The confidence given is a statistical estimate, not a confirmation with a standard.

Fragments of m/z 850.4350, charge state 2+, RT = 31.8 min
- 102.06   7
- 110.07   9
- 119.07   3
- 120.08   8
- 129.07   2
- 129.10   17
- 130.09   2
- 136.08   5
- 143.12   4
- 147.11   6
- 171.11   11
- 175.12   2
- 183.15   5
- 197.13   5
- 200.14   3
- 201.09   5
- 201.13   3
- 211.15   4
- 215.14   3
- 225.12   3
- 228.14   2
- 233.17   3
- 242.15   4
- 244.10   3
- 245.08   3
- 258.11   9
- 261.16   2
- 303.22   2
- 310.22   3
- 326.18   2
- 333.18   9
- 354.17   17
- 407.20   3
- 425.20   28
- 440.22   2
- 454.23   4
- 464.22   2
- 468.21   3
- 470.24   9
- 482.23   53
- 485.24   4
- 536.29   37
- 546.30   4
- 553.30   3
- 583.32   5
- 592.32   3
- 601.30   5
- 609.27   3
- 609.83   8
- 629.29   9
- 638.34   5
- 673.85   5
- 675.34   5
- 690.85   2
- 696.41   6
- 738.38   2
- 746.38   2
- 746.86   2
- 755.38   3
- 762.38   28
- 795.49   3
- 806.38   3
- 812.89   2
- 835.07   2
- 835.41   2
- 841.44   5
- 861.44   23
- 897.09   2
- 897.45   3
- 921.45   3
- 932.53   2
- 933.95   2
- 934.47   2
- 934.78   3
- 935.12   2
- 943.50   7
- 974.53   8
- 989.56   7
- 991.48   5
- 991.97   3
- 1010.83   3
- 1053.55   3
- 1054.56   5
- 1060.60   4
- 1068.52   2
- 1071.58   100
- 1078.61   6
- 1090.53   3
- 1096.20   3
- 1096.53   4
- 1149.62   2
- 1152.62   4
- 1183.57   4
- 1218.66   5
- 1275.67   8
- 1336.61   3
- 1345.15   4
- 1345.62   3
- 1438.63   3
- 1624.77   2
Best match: (-17.03)-QIEAGFPIVSENERK
Confidence: 99%
Formula: C75H118N20O25
Monoisotopic mass: 1698.8577 Da
Precursor error: -1.3 ppm
Matched intensity: 66%
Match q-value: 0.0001
Protein's organism: Methanococcus maripaludis
Precursor neutral mass: 1698.855 Da
Residues whose order the peaks leave open: Q1-I2, N12-E13
Fragment matches: 102.06 [immonium E] | 120.08 [immonium F] | 129.07 [internal AG] | 129.10 [y1-H2O] | 130.09 [y1-NH3] | 147.11 [y1] | 183.15 [internal PI-CO] | 197.13 [a2] | 201.09 [internal EA] | 211.15 [internal PI] | 225.12 [b2] | 244.10 [internal EN] | 258.11 [internal EAG] | 303.22 [y2] | 326.18 [a3] | 354.17 [b3] | 407.20 [b4-H2O] | 425.20 [b4] | 454.23 [a5] | 464.22 [b5-H2O] | 482.23 [b5] | 536.29 [y9²⁺] | 546.30 [y4] | 601.30 [a6] | 609.83 [y10²⁺] | 629.29 [b6] | 638.34 [y11²⁺] | 673.85 [y12²⁺] | 675.34 [y5] | 738.38 [y13²⁺] | 762.38 [y6] | 861.44 [y7] | 974.53 [y8] | 1054.56 [y9-NH3] | 1071.58 [y9] | 1218.66 [y10] | 1275.67 [y11]
Probable second peptide in the scan: IGAENLIGEHGDLVDEIDENNYGHVIIHGEK [z=4] - 171.11 [b2] | 333.18 [y3] | 470.24 [y4] | 485.24 [b5] | 583.32 [y5] | 696.41 [y6] | 932.53 [y8] | 989.56 [y9] | 1152.62 [y10] | 1624.77 [y14]

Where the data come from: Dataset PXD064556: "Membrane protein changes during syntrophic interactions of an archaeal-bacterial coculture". Species listed for the study: Nitratidesulfovibrio vulgaris str. Hildenborough and Methanococcus maripaludis S2. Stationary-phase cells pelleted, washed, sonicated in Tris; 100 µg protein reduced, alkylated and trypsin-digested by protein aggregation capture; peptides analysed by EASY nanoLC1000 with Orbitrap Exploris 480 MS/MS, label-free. Conditions of this sample: treatment: monoculture; material: whole cells; medium: CCMA medium, anaerobic, 37 °C; time: stationary phase. Proteins were subjected to digestion with trypsin. Fragment spectra were generated by HCD and measured on Orbitrap Exploris 480.